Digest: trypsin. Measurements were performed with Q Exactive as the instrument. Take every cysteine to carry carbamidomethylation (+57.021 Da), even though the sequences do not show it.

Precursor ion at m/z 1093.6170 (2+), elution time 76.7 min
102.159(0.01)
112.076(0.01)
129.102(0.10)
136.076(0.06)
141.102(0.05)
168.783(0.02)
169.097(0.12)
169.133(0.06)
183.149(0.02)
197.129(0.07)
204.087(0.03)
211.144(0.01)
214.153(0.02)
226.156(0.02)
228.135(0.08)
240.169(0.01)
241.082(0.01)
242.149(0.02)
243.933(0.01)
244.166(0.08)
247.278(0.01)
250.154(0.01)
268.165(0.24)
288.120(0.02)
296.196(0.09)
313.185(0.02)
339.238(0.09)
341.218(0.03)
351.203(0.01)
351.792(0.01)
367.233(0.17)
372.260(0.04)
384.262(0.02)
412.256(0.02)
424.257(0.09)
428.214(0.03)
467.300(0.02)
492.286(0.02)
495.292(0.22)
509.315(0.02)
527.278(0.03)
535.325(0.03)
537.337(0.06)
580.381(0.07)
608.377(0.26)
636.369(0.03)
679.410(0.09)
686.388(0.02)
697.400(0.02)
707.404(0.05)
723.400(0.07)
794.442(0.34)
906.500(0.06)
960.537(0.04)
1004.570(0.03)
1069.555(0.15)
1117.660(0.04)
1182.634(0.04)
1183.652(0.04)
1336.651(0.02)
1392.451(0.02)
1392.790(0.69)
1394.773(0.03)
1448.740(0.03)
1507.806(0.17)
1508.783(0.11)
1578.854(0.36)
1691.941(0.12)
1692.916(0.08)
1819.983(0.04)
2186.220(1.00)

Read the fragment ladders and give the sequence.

A neutral mass of 2185.219 Da follows from the precursor at m/z 1093.6170 with charge 2+.

The y-ion series, read from the C-terminus, with a start of 19.018 (water plus a proton):
y2 244.166: +225.148 = a gap that could be K + P
y3 372.260: +128.094 = K
y4 535.325: +163.065 = Y
y5 636.369: +101.044 = T
y6 707.404: +71.035 = A
y8 906.500: +199.096 = a gap that could be A + Q
y9 1069.555: +163.055 = Y
y10 1182.634: +113.079 = L/I
y12 1392.790: +210.156 = a gap that could be L/I + P
y13 1507.806: +115.016 = D
y14 1578.854: +71.048 = A
y15 1691.941: +113.087 = L/I
y16 1819.983: +128.042 = Q
From the last y ion to the whole peptide (MH+): 366.24 = residues not identified by this step

With a proton (1.007) as the starting point, the b ladder from the N-terminus reads:
b2 169.097: +168.090 = a gap that could be A + P
b3 268.165: +99.068 = V
b4 367.233: +99.068 = V
b5 495.292: +128.059 = Q
b6 608.377: +113.085 = L/I
b7 679.410: +71.033 = A
b8 794.442: +115.032 = D
b10 1004.570: +210.128 = a gap that could be L/I + P
b11 1117.660: +113.090 = L/I

Reading, N- to C-terminus: [168.090]VVQLAD[210.128]LY[199.096]ATYK[225.148] (unresolved stretches are given as masses). Any L could be I.

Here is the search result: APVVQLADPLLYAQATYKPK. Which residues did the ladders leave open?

168.090: AP, 168.090 by calculation
210.128: PL, 210.137 by calculation
199.096: AQ, 199.096 by calculation
225.148: PK, 225.148 by calculation
Total: 2185.215 Da calculated, 2185.219 Da from the precursor.

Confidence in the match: 0.99
Matched peaks:
2186.220 → parent
1392.790 → y12
1578.854 → y14
794.442 → b8
608.377 → b6
268.165 → b3
495.292 → b5
367.233 → b4
1507.806 → y13
1069.555 → y9
1691.941 → y15
169.097 → b2
129.102 → y1-H2O
296.196 → internal-PVV
424.257 → internal-PVVQ
679.410 → b7
339.238 → a4
244.166 → y2
228.135 → internal-VQ
580.381 → a6
197.129 → internal-PV
906.500 → y8
537.337 → internal-PVVQL
169.133 → internal-PV-CO
136.076 → imm(Y)
707.404 → y6
141.102 → a2
372.260 → y3
1182.634 → y10
1819.983 → y16
1117.660 → b11
535.325 → y4
341.218 → internal-VQL
428.214 → internal-QLAD
1004.570 → b10
636.369 → y5
242.149 → internal-QL
313.185 → internal-QLA
467.300 → a5
226.156 → y2-H2O
412.256 → internal-VQLA
183.149 → internal-PL-CO
686.388 → internal-PLLYAQ
214.153 → internal-QL-CO
211.144 → internal-PL
250.154 → b3-H2O
240.169 → a3